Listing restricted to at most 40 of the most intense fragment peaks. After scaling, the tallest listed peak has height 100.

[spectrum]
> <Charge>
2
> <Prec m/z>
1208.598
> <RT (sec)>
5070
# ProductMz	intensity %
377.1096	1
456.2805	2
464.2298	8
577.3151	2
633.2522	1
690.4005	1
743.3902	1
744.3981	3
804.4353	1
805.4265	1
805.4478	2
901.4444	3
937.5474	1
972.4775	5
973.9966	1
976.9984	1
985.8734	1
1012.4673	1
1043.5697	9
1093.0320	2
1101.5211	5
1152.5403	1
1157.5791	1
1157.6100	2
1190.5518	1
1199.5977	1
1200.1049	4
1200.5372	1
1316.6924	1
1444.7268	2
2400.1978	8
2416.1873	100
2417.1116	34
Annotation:
464.2298,y3
577.3151,y4
690.4005,y5
804.4353,y6
1043.5697,y9
1157.6100,y10
1444.7268,y13
456.2805,b4
901.4444,b8
972.4775,b9
1101.5211,b10
1093.0320,y20-NH3^2+
1199.5977,parent-H2O^2+
2416.1873,parent
Peptide call: LTQLGEC(+57.02)VAESANPAANLIWMK
Chance of being right: 0.90
Formula: C105H170N28O33S2
Calculated monoisotopic mass: 2415.1927 Da
Cleavages seen: 10 of 21
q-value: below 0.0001
Order not fixed by the main ion series: L1-L4, G5-V8, S11-A12, P14-A16, W20-K22

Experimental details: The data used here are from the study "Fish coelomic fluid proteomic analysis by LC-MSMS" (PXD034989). Enzymatic digestion was performed using trypsin. Spectra were acquired on timsTOF Pro.